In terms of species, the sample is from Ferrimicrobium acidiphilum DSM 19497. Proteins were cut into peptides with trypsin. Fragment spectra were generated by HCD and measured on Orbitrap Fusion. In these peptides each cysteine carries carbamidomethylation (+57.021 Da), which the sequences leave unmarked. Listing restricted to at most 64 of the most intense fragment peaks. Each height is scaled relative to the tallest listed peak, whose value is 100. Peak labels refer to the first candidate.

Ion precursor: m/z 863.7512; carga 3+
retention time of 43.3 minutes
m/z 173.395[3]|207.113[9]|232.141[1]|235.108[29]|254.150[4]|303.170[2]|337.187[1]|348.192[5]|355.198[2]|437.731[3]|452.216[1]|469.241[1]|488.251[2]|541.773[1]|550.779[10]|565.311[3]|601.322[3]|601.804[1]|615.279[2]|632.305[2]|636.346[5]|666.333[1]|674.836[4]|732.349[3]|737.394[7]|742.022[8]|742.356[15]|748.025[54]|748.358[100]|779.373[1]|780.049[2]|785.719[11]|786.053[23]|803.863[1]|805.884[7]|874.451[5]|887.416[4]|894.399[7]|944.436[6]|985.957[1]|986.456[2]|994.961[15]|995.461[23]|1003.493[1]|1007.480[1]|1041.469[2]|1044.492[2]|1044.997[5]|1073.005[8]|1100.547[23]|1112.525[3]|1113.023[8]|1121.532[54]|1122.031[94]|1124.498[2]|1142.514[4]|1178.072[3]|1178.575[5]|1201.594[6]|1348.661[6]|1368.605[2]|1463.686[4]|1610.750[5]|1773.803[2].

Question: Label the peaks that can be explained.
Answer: {"748.358": "y20 3+ isotope", "1122.031": "y20 2+ isotope", "748.025": "y20 3+", "1121.532": "y20 2+", "235.108": "b2", "786.053": "y21 3+ isotope", "1100.547": "y10", "995.461": "y17 2+ isotope", "994.961": "y17 2+", "785.719": "y21 3+", "550.779": "y10 2+", "207.113": "a2", "1113.023": "y20-NH3 2+", "1073.005": "y19 2+", "737.394": "y7", "805.884": "y14 2+", "944.436": "y16 2+", "1348.661": "y12", "1201.594": "y11", "1610.750": "y14", "348.192": "b3", "874.451": "y8", "636.346": "y6", "1044.997": "y18 2+ isotope", "1178.575": "y21 2+ isotope", "887.416": "y15 2+", "254.150": "int. PGV", "1463.686": "y13", "674.836": "y12 2+", "437.731": "y8 2+", "565.311": "y5", "1112.525": "y20-H2O 2+", "1178.072": "y21 2+", "732.349": "y13 2+", "632.305": "int. PGVTNY", "1044.492": "y18 2+", "986.456": "y17-H2O 2+ isotope", "355.198": "int. PGVT", "469.241": "int. PGVTN", "985.957": "y17-H2O 2+", "232.141": "y2", "541.773": "y10-H2O 2+", "1003.493": "y9"}

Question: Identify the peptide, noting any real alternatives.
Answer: YALPGVTNYFDFTPQ[+0.9840]HTASFVGR, near certain